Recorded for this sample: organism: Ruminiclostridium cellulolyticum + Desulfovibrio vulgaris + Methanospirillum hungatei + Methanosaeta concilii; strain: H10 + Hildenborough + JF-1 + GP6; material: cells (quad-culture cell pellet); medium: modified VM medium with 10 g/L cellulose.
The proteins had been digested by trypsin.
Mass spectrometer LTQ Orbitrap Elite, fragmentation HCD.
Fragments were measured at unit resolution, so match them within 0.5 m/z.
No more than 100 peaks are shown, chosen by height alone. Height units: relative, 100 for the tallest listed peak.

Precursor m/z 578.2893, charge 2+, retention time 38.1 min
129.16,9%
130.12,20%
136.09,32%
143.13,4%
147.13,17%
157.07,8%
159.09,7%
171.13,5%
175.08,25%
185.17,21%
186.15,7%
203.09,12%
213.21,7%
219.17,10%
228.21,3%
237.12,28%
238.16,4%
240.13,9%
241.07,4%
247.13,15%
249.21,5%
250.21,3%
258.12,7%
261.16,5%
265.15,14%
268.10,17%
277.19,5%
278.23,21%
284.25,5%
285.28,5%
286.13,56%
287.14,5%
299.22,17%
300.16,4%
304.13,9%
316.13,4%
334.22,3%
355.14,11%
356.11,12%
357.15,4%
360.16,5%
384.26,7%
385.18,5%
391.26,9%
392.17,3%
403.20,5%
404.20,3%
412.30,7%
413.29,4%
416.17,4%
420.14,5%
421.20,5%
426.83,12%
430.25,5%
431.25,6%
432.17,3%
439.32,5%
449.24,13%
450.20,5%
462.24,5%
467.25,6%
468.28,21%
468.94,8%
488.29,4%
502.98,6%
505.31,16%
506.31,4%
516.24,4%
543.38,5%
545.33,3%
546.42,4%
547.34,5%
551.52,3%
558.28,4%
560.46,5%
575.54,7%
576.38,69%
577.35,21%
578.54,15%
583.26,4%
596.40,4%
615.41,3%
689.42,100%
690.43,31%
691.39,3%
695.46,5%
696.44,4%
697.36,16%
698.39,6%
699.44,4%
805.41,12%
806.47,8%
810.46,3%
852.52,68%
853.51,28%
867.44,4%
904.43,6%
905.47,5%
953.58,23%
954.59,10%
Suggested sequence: DSTYLANIMK [almost certain]
Modified residues: none | Chemical formula: C50H82N12O17S | Calculated monoisotopic mass: 1154.5642 Da | Precursor mass error: -0.1 ppm | Explained intensity: 49% | Backbone bonds with an ion: 7 of 9 | From protein: Asparagine synthetase domain-containing protein (Ccel_0984, B8I986)
Matched peaks: 689.42: y6 | 852.52: y7 | 286.13: b3-H2O | 136.09: imm. Y | 690.43: y6+i | 853.51: y7+i | 175.08: a2 | 953.58: y8 | 278.23: y2 | 185.17: b2-H2O | 130.12: y1-NH3 | 147.13: y1 | 505.31: y4 | 449.24: b4-H2O | 203.09: b2 | 426.83: y7^2 | 954.59: y8+i | 129.16: y1-H2O | 304.13: b3 | 391.26: y3 | 467.25: b4 | 261.16: y2-NH3 | 506.31: y4+i | 488.29: y4-NH3